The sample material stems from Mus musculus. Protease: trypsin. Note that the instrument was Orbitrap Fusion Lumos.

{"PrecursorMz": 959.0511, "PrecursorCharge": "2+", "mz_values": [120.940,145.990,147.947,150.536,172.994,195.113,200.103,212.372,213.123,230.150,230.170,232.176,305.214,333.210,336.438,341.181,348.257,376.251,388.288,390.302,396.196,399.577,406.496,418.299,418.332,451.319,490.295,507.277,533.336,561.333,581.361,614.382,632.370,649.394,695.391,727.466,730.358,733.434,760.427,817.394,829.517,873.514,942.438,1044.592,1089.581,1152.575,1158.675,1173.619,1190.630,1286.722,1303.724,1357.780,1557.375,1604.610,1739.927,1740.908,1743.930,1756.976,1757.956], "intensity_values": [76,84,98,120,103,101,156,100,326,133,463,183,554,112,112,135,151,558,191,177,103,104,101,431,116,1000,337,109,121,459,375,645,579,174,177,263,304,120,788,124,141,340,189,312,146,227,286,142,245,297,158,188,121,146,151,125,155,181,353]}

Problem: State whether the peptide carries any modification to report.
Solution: Yes. Modification(s): a TMTpro tag on the N-terminus and a TMTpro tag on K12.

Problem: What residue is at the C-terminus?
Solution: Lysine, i.e. K.

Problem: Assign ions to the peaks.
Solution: 451.319 y1, 614.382 y2, 727.466 y3, 1044.592 y6, 376.251 b1, 490.295 b2, 561.333 b3, 632.370 b4, 760.427 b5, 873.514 b6, 1089.581 b8, 1190.630 b9, 1303.724 b10, 1173.619 b9-NH3, 348.257 a1, 533.336 a3, 200.103 int AQ, 305.214 whole tag

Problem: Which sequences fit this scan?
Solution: (+304.21)-ANAAQLSETLYK(+304.21) (99%)

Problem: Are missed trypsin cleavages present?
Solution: Zero.

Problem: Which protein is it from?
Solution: Nebulin-related-anchoring protein (Nrap, Q80XB4), residues 773 to 784.

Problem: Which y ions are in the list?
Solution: y1, y2, y3 and y6.

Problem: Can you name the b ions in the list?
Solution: b1, b2, b3, b4, b5, b6, b8, b9 and b10.